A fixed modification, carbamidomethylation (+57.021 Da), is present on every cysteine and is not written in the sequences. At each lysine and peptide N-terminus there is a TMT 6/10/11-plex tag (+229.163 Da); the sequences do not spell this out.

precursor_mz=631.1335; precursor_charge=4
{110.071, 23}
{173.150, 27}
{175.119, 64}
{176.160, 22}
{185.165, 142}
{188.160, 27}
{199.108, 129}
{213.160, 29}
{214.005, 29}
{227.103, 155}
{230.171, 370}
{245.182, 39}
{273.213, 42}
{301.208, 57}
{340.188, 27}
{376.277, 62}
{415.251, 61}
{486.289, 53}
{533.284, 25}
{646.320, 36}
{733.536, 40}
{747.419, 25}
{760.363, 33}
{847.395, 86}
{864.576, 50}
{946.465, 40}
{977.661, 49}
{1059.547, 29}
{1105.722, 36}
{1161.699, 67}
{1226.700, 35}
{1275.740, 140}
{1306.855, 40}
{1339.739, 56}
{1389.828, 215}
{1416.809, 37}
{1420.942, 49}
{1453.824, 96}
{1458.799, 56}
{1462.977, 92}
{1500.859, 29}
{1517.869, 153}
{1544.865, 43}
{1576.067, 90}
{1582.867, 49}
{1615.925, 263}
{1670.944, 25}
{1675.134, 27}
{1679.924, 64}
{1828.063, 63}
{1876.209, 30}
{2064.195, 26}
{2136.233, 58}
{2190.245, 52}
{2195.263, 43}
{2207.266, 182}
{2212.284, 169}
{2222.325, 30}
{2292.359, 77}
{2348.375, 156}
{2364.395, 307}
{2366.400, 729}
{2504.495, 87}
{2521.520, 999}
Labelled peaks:
tag ion: 230.17
y2+++: 245.18
a1: 273.21
b1: 301.21
y1: 376.28
b2: 415.25
b3: 486.29
b4: 646.32
y2: 733.54
b5: 760.36
b6: 847.40
y3: 864.58
b7: 946.47
y4: 977.66
b8: 1059.55
y5: 1105.72
b9: 1416.81
y6: 1462.98
b10: 1544.87
y7: 1576.07
y8: 1675.13
y10: 1876.21
precursor: 2521.52
Putative peptide: ANACNSVIKQLMKK
Confidence: high
Alternatives: n/a
Chemical formula: C99[13C]16H201N25[15N]4O28S2
Calculated monoisotopic mass: 2520.5055 Da
Matched intensity: 37%
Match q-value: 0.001
Protein match: Sarcoplasmic/endoplasmic reticulum calcium ATPase 2 (ATP2A2, P16615)
Position in protein: 468-481
Precursor neutral mass: 2520.505 Da
Order not shown by the fragments: none

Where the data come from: Organism of origin: Homo sapiens. Experimental condition: strain: iPSC line with NKX2-1 GFP and SFTPC tdTomato reporters; material: iPSC-derived alveolar epithelial type 2 cells; genotype: doxycycline-inducible KRAS G12D in AAVS1; extract: whole proteome; tmt mix: doxycycline vs vehicle. The proteins had been digested by trypsin. Tandem mass spectra were obtained on Q Exactive HF-X. The peak lists were processed by MaxQuant, which moves fragments of known charge to their 1+ m/z.